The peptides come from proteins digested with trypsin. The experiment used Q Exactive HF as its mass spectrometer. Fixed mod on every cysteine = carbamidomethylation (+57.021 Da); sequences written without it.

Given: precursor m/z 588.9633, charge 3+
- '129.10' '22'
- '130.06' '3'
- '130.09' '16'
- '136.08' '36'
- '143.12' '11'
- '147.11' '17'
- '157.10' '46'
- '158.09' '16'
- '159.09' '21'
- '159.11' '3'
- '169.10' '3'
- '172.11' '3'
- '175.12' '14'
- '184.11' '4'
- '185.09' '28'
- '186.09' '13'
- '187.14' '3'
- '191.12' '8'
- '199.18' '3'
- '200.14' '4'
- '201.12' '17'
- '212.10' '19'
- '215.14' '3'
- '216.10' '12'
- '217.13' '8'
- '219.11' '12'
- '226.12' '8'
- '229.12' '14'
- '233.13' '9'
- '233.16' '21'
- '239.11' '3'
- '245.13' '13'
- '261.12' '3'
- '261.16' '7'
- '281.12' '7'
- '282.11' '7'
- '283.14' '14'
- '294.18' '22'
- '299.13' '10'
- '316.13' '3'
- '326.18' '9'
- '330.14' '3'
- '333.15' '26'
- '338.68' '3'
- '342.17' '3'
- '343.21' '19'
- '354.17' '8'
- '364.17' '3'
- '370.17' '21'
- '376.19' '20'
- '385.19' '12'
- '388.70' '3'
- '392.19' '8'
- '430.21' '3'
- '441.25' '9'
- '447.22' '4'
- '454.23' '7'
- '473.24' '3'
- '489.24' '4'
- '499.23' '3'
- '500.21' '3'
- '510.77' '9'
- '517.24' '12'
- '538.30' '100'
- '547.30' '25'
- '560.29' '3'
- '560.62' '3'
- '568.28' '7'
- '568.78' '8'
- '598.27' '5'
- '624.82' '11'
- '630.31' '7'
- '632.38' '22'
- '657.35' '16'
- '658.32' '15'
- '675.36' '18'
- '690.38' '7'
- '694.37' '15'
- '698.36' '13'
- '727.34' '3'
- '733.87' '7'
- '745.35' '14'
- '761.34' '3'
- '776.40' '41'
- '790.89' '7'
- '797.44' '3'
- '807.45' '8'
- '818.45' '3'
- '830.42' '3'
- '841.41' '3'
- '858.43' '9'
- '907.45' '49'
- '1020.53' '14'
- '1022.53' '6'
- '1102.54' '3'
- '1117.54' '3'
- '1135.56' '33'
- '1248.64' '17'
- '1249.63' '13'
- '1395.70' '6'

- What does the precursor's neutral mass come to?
  1763.868 Da, where the mass equals 3 times (m/z − 1.00728).

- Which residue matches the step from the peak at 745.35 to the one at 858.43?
  The step is 113.08; leucine or isoleucine (L/I) has residue mass 113.08 and matches it.

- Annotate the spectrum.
  147.11 → y1 +K
294.18 → y2 +F
441.25 → y3 +F
538.30 → y4 +P
675.36 → y5 +H
776.40 → y6 +T
388.70 → y6²⁺
907.45 → y7 +M
454.23 → y7²⁺
1020.53 → y8 +I
510.77 → y8²⁺
1135.56 → y9 +D
568.28 → y9²⁺
1248.64 → y10 +L
624.82 → y10²⁺
1395.70 → y11 +F
698.36 → y11²⁺
733.87 → y12²⁺ +A
790.89 → y13²⁺ +N
185.09 → b2 +SP
299.13 → b3 +N
370.17 → b4 +A
517.24 → b5 +F
745.35 → b7 +LD
858.43 → b8 +I
129.10 → y1-H2O
130.09 → y1-NH3
1117.54 → y9-H2O
830.42 → y14-H2O²⁺
281.12 → b3-H2O
282.11 → b3-NH3
499.23 → b5-H2O
500.21 → b5-NH3
727.34 → b7-H2O
841.41 → b8-NH3
157.10 → a2
342.17 → a4
489.24 → a5
158.09 → int(NA-CO)
184.11 → int(PN-CO)
186.09 → int(NA)
191.12 → int(AF-CO)
201.12 → int(LD-CO)
212.10 → int(PN)
217.13 → int(PF-CO)
219.11 → int(AF)
229.12 → int(LD)
233.16 → int(FL-CO)
239.11 → int(TH)
245.13 → int(PF)
261.16 → int(FL)
283.14 → int(PNA)
333.15 → int(NAF)
376.19 → int(FLD)
392.19 → int(PFF)
430.21 → int(PNAF)
447.22 → int(AFLD)
473.24 → int(LDIM)
658.32 → int(PNAFLD)
568.78 → y9²⁺ iso1

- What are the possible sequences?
  SPNAFLDIMTHPFFK (confident, 99%)

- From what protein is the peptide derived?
  protein kinase C (A0A7M7Q909), residues 740 to 754; the same sequence is also encoded elsewhere (other genes: 6).

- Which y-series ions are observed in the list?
  y1, y2, y3, y4, y5, y6, y7, y8, y9, y10, y11, y12 and y13.

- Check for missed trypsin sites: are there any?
  Zero.